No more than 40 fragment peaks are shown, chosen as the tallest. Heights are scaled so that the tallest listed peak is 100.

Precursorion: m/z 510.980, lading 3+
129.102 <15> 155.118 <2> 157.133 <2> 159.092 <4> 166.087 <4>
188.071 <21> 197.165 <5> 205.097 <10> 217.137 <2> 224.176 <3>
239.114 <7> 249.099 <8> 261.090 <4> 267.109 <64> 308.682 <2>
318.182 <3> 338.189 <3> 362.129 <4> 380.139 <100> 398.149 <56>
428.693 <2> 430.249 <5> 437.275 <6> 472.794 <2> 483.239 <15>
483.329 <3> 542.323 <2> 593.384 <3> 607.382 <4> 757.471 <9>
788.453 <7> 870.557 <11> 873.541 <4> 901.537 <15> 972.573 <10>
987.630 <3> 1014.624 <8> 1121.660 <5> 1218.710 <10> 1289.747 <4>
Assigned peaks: 205.097 (y_1+ +W) | 318.182 (y_2+ +I) | 757.471 (y_6+) | 870.557 (y_7+ +L) | 1121.660 (y_10+ +GGH) | 1218.710 (y_11+ +P) | 1289.747 (y_12+ +A) | 607.382 (b_12++) | 224.176 (b_2-H2O+) | 542.323 (b_11-NH3++) | 159.092 (imm. W)
Likeliest peptide: KLAPGGHLGRLIIW - very likely, 90%
Modifications: none | Chemical formula: C73H119N21O15 | Intensity explained: 14% | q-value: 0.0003 | Source protein: Large ribosomal subunit protein uL4 (rpl-4, O02056) | Location: 238-251 | Protein's organism: Caenorhabditis elegans

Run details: Species: Caenorhabditis elegans. Recorded for this sample: strain: syp-4::ha(ie29); gfp::cosa-1(meIs8); genotype: HA-tagged SYP-4, GFP-tagged COSA-1; material: meiotic nuclei from germline; time: young adult (48 hours after L1); medium: peptone-enriched nematode growth medium with E. coli OP50; treatment: bait: anti-HA antibody (SYP-4::HA); extract: anti-HA immunoprecipitation, in-gel digestion. Proteolysis was carried out with chymotrypsin.